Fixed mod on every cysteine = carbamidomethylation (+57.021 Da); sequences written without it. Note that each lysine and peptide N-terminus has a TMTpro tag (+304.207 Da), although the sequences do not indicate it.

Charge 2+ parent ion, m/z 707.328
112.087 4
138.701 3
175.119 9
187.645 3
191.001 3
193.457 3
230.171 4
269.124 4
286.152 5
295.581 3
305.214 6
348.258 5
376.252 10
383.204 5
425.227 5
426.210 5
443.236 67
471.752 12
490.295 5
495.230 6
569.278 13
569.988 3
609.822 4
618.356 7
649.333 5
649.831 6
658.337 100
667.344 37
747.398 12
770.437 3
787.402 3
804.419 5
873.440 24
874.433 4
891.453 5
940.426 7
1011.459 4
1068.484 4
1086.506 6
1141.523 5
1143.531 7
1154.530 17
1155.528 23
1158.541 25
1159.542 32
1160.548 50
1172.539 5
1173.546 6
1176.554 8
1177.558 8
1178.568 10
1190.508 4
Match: AGGQEGS(ph)PGGGR
Confidence: 99%
Not ruled out: n/a
Modified residues: phosphorylation on S7
Molecular formula: C47[13C]7H90N17[15N]2O23P
Calculated monoisotopic mass: 1412.6370 Da
Cleavages seen: 7 of 11
Protein match: RNA polymerase-associated protein RTF1 homolog (RTF1, Q92541)
Residues: 22-33
Taxon: Homo sapiens
Measured neutral mass: 1412.641 Da
Order taken from the database: P8-G11
What each peak is:
| m/z | ion |
|---|---|
| 658.337 | prec-H3PO4^2 |
| 443.236 | y5 |
| 873.440 | b7-H3PO4 |
| 569.278 | y7-H3PO4 |
| 747.398 | b5 |
| 376.252 | b1 |
| 175.119 | y1 |
| 940.426 | y11-H3PO4 |
| 618.356 | b4 |
| 305.214 | intact tag |
| 490.295 | b3 |
| 348.258 | a1 |
| 804.419 | b6 |
| 426.210 | y5-NH3 |
| 112.087 | immonium R-NH3 |
| 269.124 | internal PGGG |

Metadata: The sample was obtained from Homo sapiens. The study asks how 3D spheroid culture, which mimics malignant peritoneal effusion, changes the proteome and phosphoproteome of high grade endometrial carcinoma cells, and whether the kinase MAPK14 (p38a) is needed for these changes. Wild type and MAPK14 knockout HEC-50B cells were grown as 2D monolayers or 3D spheroids for 12 days in biological triplicate, then TMTpro 16plex labelled and pooled. These runs are the phosphopeptide-enriched fractions of the pooled plex. The sample: strain: HEC-50B; material: cells; time: 12 days culture; extract: phosphopeptides (Fe-NTA enrichment); mixed conditions: wild type and MAPK14 knockout, 2D monolayer and 3D spheroid; fraction: 3. Proteolytic enzyme: trypsin. Measured on Orbitrap Exploris 480 (HCD).